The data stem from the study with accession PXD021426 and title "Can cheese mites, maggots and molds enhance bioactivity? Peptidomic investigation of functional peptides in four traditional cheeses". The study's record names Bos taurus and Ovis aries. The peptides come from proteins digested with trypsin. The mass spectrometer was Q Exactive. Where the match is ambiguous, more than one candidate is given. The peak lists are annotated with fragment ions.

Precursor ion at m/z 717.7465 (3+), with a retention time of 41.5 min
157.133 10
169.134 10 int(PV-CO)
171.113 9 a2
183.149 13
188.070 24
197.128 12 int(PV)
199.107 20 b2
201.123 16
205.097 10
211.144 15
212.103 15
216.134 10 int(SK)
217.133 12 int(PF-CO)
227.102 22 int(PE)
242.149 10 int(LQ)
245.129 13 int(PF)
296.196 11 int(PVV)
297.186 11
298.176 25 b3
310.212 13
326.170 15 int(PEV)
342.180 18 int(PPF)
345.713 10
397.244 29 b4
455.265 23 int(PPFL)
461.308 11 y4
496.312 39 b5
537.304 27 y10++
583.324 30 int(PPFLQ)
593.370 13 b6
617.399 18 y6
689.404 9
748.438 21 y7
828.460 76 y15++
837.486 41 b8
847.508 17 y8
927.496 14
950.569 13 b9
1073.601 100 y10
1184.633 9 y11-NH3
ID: TPVVVPPFLQPEVMGVSKVK
Probability: 0.98
Mods: none | Formula: C101H167N23O26S | Theoretical neutral mass: 2150.2173 Da | Precursor error: +0.2 ppm | Matched intensity: 80% | Backbone bonds with an ion: 12 of 19 | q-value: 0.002 | Measured neutral mass: 2150.218 Da | Order not fixed by the main ion series: T1-P2, P7-F8, P11-E12, G15-V16, S17-K20